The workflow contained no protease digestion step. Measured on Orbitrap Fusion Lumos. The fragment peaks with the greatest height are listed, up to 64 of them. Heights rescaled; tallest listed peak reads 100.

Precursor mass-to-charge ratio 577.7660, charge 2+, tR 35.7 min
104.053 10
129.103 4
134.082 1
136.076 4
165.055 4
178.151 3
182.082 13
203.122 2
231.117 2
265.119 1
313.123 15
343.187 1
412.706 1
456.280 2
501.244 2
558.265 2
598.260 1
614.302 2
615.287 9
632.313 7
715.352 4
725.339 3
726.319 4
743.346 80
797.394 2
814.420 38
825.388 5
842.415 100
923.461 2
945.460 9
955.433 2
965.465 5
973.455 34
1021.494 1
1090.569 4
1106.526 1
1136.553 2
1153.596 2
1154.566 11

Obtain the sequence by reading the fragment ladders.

The precursor sits at m/z 577.7660 with charge 2+, so the neutral mass is 1153.517 Da.

Beginning at a proton (1.007), read the b ions from the N-terminus:
b 501.244: +500.237 = a gap, not read here
b 558.265: +57.021 = G
b 615.287: +57.022 = G
b 743.346: +128.059 = Q
b 842.415: +99.069 = V
b 973.455: +131.040 = M
Delta (MH+ - H2O - last b): 163.06 = Y

Result: <gap 500.237>GGQVMY, incomplete where a mass is shown.

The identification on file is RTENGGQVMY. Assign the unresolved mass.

The gap of 500.237 is RTEN, calculated 500.234.
Total: 1153.519 Da calculated, 1153.517 Da from the precursor.

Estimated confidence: 99%
Assignments: immonium M = 104.053; immonium Y = 136.076; y1 = 182.082; int. VM-28 = 203.122; int. VM = 231.117; y2 = 313.123; b8-18^2 = 412.706; b4 = 501.244; b5 = 558.265; b6-17 = 598.260; b6 = 615.287; a7 = 715.352; b7-18 = 725.339; b7-17 = 726.319; b7 = 743.346; a8 = 814.420; b8-17 = 825.388; b8 = 842.415; a9 = 945.460; b9 = 973.455